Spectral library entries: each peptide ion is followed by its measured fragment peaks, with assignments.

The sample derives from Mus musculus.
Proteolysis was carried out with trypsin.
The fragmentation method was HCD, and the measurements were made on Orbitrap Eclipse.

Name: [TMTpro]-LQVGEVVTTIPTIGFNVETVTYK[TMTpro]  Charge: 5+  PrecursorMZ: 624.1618
831.49[100%] [b5]
546.36[81%] [b2]
451.32[76%] [y1]
715.43[53%] [y3]
614.38[52%] [y2]
418.30[42%] [b1]
930.56[36%] [b6]
645.43[35%] [b3]
702.45[26%] [b4]
136.08[21%] [imm Y]
237.12[15%]
187.07[14%] [internal GE]
305.21[14%] [whole tag]
416.25[14%]
120.08[13%] [imm F]
465.78[12%]
284.16[12%]
286.14[12%] [internal VGE]
435.33[10%]
181.60[10%]
1029.63[10%] [b7]
183.11[9%] [internal VT-H2O]
201.12[9%] [internal VT]
266.15[9%]
803.50[9%] [a5]
181.10[9%] [internal PT-H2O]
351.73[9%]
273.68[9%]
915.55[8%] [y5]
185.09[8%]
173.13[8%] [internal VT-CO]
319.14[8%] [internal GFN]
390.30[8%] [a1]
199.11[8%] [internal PT]
630.33[7%] [internal PTIGFN]
814.50[7%] [y4]
729.39[7%]
323.22[7%]
171.11[7%] [internal IG]
230.17[6%]
613.30[6%]
1213.71[6%] [b9-H2O]
1044.59[6%] [y6]
262.12[6%] [internal FN]
294.18[5%]
617.43[5%] [a3]
418.21[5%] [internal GFNV]
171.15[5%]
369.21[5%] [internal PTIG]
518.36[5%] [a2]
488.29[5%]
941.47[5%]
177.10[5%] [internal GF-CO]
186.12[5%]
187.14[5%]
205.10[5%] [internal GF]
830.49[5%]
282.18[4%]
545.36[4%]
229.12[4%] [internal EV]
858.44[4%]
450.32[4%]
388.29[4%]
1026.58[4%] [y6-H2O]
Probability correct: 99%

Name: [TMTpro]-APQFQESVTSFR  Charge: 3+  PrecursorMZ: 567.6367
376.25[100%] [b1]
601.36[84%] [b3]
825.41[56%] [y7]
696.37[48%] [y6]
120.08[48%] [imm F]
510.27[27%] [y4]
953.47[26%] [y8]
936.44[18%] [y8-NH3]
748.43[18%] [b4]
609.34[16%] [y5]
490.33[15%]
1100.54[15%] [y9]
573.37[13%] [a3]
175.12[10%] [y1]
807.40[10%] [y7-H2O]
348.26[9%] [a1]
276.13[9%] [internal QF]
404.28[9%]
226.12[8%] [internal PQ]
720.44[8%] [a4]
409.22[7%] [y3]
305.21[7%] [whole tag]
245.67[7%]
165.10[6%]
451.32[6%]
418.30[6%]
305.16[6%] [y2-NH3]
468.23[5%] [y8-H2O++]
237.16[5%]
473.30[5%] [b2]
301.19[5%]
935.46[4%] [y8-H2O]
258.11[4%] [internal QE]
375.25[4%]
511.23[4%]
493.24[4%] [y4-NH3]
918.43[4%]
731.41[4%] [b4-NH3]
115.09[4%]
600.36[4%]
1065.50[3%]
322.19[3%] [y2]
241.08[3%]
328.17[3%]
924.39[3%]
181.60[3%]
376.29[3%]
374.72[3%]
352.21[3%]
392.19[3%] [y3-NH3]
678.36[3%] [y6-H2O]
644.39[3%]
158.09[2%] [y1-NH3]
136.08[2%]
876.49[2%] [b5]
597.31[2%]
1083.51[2%] [y9-NH3]
287.19[2%]
230.17[2%]
489.33[2%]
539.35[2%]
703.41[2%]
345.22[2%]
240.10[2%] [internal QE-H2O]
Probability correct: 99%

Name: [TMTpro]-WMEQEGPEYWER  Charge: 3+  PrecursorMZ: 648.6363
936.42[100%] [y7]
622.33[90%] [b2]
491.29[76%] [b1]
751.38[64%] [b3]
653.30[61%] [y4]
879.40[56%] [y6]
1065.46[37%] [y8]
175.12[33%] [y1]
782.35[32%] [y5]
110.07[31%]
490.24[30%] [y3]
463.30[27%] [a1]
273.67[25%]
794.38[23%]
265.16[21%]
475.32[19%]
227.10[18%] [internal PE]
323.23[18%]
305.21[18%] [whole tag]
120.08[15%]
764.34[15%] [y5-H2O]
240.10[15%] [internal EQ-H2O]
451.32[14%]
723.38[14%] [a3]
586.29[14%]
402.25[13%]
594.34[12%] [a2]
1176.50[12%] [y9-NH3]
680.34[11%]
1047.45[11%] [y8-H2O]
440.20[11%] [y6++]
241.08[11%]
931.44[10%]
304.16[10%] [y2]
1193.52[10%] [y9]
230.17[10%]
258.11[9%] [internal EQ]
1008.48[9%] [b5]
362.24[9%]
284.12[9%] [internal EGP]
768.40[8%]
612.38[8%]
159.09[8%] [imm W]
919.39[8%] [y7-NH3]
155.08[8%] [internal GP]
306.69[7%]
136.08[7%] [imm Y]
642.83[7%]
199.11[7%] [internal PE-CO]
565.37[7%]
473.21[6%] [y3-NH3]
390.17[6%] [internal PEY]
289.16[6%]
287.14[6%] [y2-NH3]
490.29[6%]
1287.53[6%]
721.38[6%]
851.44[6%]
395.16[5%]
517.27[5%]
181.60[5%]
636.28[5%] [y4-NH3]
584.38[5%]
777.35[5%]
Probability correct: 99%

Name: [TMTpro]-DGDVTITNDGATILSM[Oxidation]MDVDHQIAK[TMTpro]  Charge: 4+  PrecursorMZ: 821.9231
792.41[100%] [b5]
774.40[76%] [b5-H2O]
691.36[71%] [b4]
592.29[58%] [b3]
905.49[49%] [b6]
522.36[45%] [y2]
181.60[45%]
635.44[38%] [y3]
797.90[33%] [y11++]
451.32[32%] [y1]
900.56[29%] [y5]
854.44[27%] [y12++]
765.90[24%] [y11-CH4SO++]
387.70[21%]
929.51[19%] [y14-CH4SO++]
887.48[18%] [b6-H2O]
763.50[18%] [y4]
444.24[17%]
910.98[16%] [y13++]
878.98[16%] [y13-CH4SO++]
396.71[15%]
181.61[15%]
1006.53[14%] [b7]
1015.59[13%] [y6]
961.50[13%] [y14++]
215.14[13%] [internal TI]
503.77[12%]
331.12[11%] [internal TND]
1114.65[11%] [y7]
748.38[11%]
1229.67[11%] [y8]
542.22[10%]
567.31[10%]
888.51[10%]
187.14[10%] [internal TI-CO]
441.17[9%]
877.49[9%] [a6]
1530.80[9%] [y11-CH4SO]
722.38[9%] [y10-CH4SO++]
1009.44[9%]
754.38[9%] [y10++]
845.43[8%] [y12-H2O++]
904.48[8%]
792.46[8%]
618.31[8%]
230.08[8%] [internal ND]
230.17[8%]
997.02[8%] [y15++]
773.39[7%]
420.24[7%] [b1]
591.29[7%]
615.34[7%] [y8++]
745.49[7%] [y4-H2O]
690.36[7%]
680.86[7%] [y9++]
521.35[7%]
791.40[7%]
440.21[7%]
637.81[7%]
1073.44[7%]
1190.59[7%] [y19++]
800.41[7%]
759.45[6%]
1025.54[6%] [y16++]
Probability correct: 90%
Also possible: [TMTpro]-DGDVTITNDGATILSMM[Oxidation]DVDHQIAK[TMTpro], probability 10%

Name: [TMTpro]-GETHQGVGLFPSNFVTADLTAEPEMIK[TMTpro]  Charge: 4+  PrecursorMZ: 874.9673
665.86[100%] [b10++]
921.54[90%] [y5]
592.32[81%] [b3]
451.32[80%] [y1]
535.78[65%] [b8++]
814.92[49%] [b13++]
564.40[48%] [y2]
120.08[39%] [imm F]
1330.71[38%] [b10]
695.45[37%] [y3]
227.10[36%] [internal EP]
507.27[35%] [b7++]
888.46[34%] [b14++]
457.74[33%] [b6++]
181.60[32%]
729.39[31%] [b4]
578.33[29%]
1183.64[25%] [b9]
651.86[24%]
1013.54[23%] [b7]
446.20[22%] [internal FPSN]
199.11[20%] [internal EP-CO]
429.23[19%] [b5++]
805.92[18%] [b13-H2O++]
299.14[18%] [internal PSN]
824.49[17%] [y4]
748.90[16%] [b12-H2O++]
1588.85[16%]
358.14[16%] [internal PEM]
800.92[16%]
1070.56[14%] [b8]
288.12[14%] [internal TAD]
937.99[14%] [b15++]
493.27[13%]
461.27[13%] [y5++]
857.44[13%] [b5]
418.21[13%]
110.07[13%] [imm H]
201.12[12%] [internal VT]
230.17[12%]
173.09[11%] [internal TA]
914.47[11%] [b6]
1591.86[11%]
1155.65[11%] [a9]
338.13[11%]
592.97[10%]
305.21[10%] [whole tag]
1593.87[9%]
1587.85[9%]
1081.55[9%] [b18++]
491.28[8%] [b2]
592.64[8%]
701.39[8%] [a4]
1302.71[8%] [a10]
933.53[8%]
832.38[8%]
365.20[7%] [b4++]
281.13[7%] [internal PSN-H2O]
145.10[7%] [internal TA-CO]
825.47[7%]
185.09[7%] [internal PS]
920.53[6%]
879.95[6%] [b14-NH3++]
985.54[6%] [a7]
Probability correct: 99%